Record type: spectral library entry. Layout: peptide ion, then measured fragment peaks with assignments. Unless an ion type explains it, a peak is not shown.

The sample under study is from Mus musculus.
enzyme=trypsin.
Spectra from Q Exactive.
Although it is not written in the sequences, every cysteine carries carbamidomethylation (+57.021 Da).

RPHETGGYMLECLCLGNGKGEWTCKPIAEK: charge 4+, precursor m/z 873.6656
246.128 | 3213 [internal CL-CO]
254.161 | 4451 [b2]
274.122 | 1158 [internal CL]
276.156 | 745 [y2]
289.133 | 1124 [internal CK]
347.193 | 2717 [y3]
411.223 | 860 [internal PIAE]
449.712 | 8091 [b8 2+]
515.233 | 4724 [b9 2+]
557.330 | 5977 [y5]
571.772 | 1316 [b10 2+]
636.294 | 1351 [b11 2+]
636.801 | 1450 [b11 2+ M+1]
649.988 | 931 [y17 3+]
716.303 | 2576 [b12 2+]
716.809 | 2937 [b12 2+ M+1]
735.353 | 3892 [b7]
837.914 | 3057 [y15 2+]
852.877 | 1115 [b14 2+]
870.427 | 1261 [a8]
894.460 | 3691 [y16 2+]
898.413 | 10000 [b8]
946.504 | 1357 [y8]
965.964 | 1083 [y17-NH3 2+]
974.475 | 3247 [y17 2+]
974.975 | 4517 [y17 2+ M+1]
1029.462 | 7661 [b9]
1031.016 | 2617 [y18 2+]
1114.565 | 1087 [y9-H2O]
1142.543 | 3613 [b10]
1271.583 | 3191 [b11]
1318.646 | 3486 [y11]
Confidence: 99%